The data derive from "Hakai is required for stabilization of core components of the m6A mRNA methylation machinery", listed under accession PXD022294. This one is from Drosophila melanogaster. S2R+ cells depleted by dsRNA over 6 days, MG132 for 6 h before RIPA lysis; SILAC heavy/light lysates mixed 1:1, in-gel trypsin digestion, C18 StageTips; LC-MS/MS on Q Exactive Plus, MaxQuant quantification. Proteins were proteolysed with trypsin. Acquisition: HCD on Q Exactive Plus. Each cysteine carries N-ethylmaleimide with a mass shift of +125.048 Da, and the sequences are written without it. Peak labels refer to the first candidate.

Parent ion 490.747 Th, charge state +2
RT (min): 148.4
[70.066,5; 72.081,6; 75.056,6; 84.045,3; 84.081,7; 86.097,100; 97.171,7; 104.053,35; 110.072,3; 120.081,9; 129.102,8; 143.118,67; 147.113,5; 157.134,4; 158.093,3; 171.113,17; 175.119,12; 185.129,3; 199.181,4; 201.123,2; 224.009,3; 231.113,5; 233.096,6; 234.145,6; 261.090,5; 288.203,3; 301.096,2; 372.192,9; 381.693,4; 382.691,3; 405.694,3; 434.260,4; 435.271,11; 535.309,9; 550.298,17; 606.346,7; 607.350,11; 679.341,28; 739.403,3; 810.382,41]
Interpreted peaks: [(175.119, "y1 +R"), (288.203, "y2 +I"), (435.271, "y3 +F"), (550.298, "y4 +D"), (679.341, "y5 +E"), (810.382, "y6 +M"), (405.694, "y6^2"), (171.113, "b2 +GI"), (158.093, "y1-NH3"), (143.118, "a2"), (233.096, "int ME-CO"), (261.090, "int ME"), (84.045, "immonium E-H2O"), (86.097, "immonium L/I"), (104.053, "immonium M"), (120.081, "immonium F")]
Proposed sequence: GIMEDFIR (prob. 0.99)
Chemical formula: C43H69N11O13S
Theoretical neutral mass: 979.4797 Da
Cleavages seen: 6 of 7
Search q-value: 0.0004
Taxon: Drosophila melanogaster
Neutral mass: 979.479 Da
Order taken from the database: G1-I2